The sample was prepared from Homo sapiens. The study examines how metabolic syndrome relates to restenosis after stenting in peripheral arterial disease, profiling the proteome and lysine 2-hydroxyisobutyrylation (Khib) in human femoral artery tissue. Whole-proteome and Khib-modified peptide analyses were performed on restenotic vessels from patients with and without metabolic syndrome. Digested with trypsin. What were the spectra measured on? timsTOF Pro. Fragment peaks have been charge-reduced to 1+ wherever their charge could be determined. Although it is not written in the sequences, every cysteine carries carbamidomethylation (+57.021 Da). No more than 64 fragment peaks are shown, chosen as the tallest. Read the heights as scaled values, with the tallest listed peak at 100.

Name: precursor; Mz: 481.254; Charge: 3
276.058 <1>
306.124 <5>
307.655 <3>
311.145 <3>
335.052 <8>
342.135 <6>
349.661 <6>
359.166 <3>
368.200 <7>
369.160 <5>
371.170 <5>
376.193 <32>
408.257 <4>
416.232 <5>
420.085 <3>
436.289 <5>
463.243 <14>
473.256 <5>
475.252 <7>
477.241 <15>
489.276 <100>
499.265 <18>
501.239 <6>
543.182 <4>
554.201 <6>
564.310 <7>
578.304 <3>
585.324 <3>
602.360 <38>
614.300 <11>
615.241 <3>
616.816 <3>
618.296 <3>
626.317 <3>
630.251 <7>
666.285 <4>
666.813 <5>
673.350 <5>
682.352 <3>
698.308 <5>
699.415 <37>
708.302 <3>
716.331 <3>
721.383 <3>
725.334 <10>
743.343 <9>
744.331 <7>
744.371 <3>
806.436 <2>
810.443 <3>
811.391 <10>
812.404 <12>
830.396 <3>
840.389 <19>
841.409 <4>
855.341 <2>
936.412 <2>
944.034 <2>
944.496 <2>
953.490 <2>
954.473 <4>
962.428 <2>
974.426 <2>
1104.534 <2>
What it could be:
- PLKCDEPILSNR (secure, 99%)
Modifications: only the fixed ones
Monoisotopic mass: 1440.7395 Da
Share of listed intensity explained: 60%
Bond coverage: 6 of 11
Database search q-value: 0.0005
Protein's organism: Homo sapiens
Precursor neutral mass: 1440.740 Da
Residues the ladder does not order: P1-C4, S10-R12
Interpreted peaks:
276.058 <1> <?>
306.124 <5> <?>
307.655 <3> <b5++>
311.145 <3> <?>
335.052 <8> <?>
342.135 <6> <?>
349.661 <6> <?>
359.166 <3> <y3-NH3>
368.200 <7> <?>
369.160 <5> <?>
371.170 <5> <?>
376.193 <32> <y3>
408.257 <4> <?>
416.232 <5> <?>
420.085 <3> <?>
436.289 <5> <?>
463.243 <14> <y8-H2O++>
473.256 <5> <?>
475.252 <7> <precursor-H2O+++>
477.241 <15> <b8++>
489.276 <100> <y4>
499.265 <18> <b4>
501.239 <6> <?>
543.182 <4> <?>
554.201 <6> <?>
564.310 <7> <?>
578.304 <3> <?>
585.324 <3> <?>
602.360 <38> <y5>
614.300 <11> <b5>
615.241 <3> <?>
616.816 <3> <?>
618.296 <3> <?>
626.317 <3> <?>
630.251 <7> <?>
666.285 <4> <?>
666.813 <5> <?>
673.350 <5> <?>
682.352 <3> <?>
698.308 <5> <?>
699.415 <37> <y6>
708.302 <3> <?>
716.331 <3> <?>
721.383 <3> <?>
725.334 <10> <b6-H2O>
743.343 <9> <b6>
744.331 <7> <?>
744.371 <3> <?>
806.436 <2> <?>
810.443 <3> <y7-H2O>
811.391 <10> <?>
812.404 <12> <?>
830.396 <3> <?>
840.389 <19> <b7>
841.409 <4> <?>
855.341 <2> <?>
936.412 <2> <?>
944.034 <2> <?>
944.496 <2> <?>
953.490 <2> <?>
954.473 <4> <?>
962.428 <2> <?>
974.426 <2> <?>
1104.534 <2> <?>